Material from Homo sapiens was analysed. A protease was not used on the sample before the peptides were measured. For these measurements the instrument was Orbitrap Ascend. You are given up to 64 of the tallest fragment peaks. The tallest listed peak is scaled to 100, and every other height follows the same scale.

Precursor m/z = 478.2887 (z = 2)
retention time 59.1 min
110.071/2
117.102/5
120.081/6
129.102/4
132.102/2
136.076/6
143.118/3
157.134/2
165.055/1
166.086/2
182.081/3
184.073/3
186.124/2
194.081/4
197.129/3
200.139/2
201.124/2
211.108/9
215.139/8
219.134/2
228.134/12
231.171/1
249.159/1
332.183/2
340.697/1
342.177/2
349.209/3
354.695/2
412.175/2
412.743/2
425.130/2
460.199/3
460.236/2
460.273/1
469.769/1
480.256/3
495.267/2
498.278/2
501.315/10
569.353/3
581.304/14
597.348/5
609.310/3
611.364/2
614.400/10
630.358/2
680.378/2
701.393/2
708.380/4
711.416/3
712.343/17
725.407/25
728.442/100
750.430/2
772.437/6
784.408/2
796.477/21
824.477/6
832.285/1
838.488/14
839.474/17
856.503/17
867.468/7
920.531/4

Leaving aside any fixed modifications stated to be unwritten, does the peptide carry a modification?
No, there is none to report.

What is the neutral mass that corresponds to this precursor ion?
From (m/z − 1.00728) × 2 we get 954.563 Da.

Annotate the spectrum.
132.102	y1
231.171	y2
501.315	y4
614.400	y5
728.442	y6
856.503	y7
228.134	b2
342.177	b3
611.364	b5
725.407	b6
824.477	b7
412.743	b7++
711.416	y6-NH3
839.474	y7-NH3
211.108	b2-NH3
708.380	b6-NH3
354.695	b6-NH3++
200.139	a2
796.477	a7
498.278	int NIRN

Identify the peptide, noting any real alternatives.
{"VQNIRNVL": 0.99}

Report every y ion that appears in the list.
y1, y2, y4, y5, y6 and y7.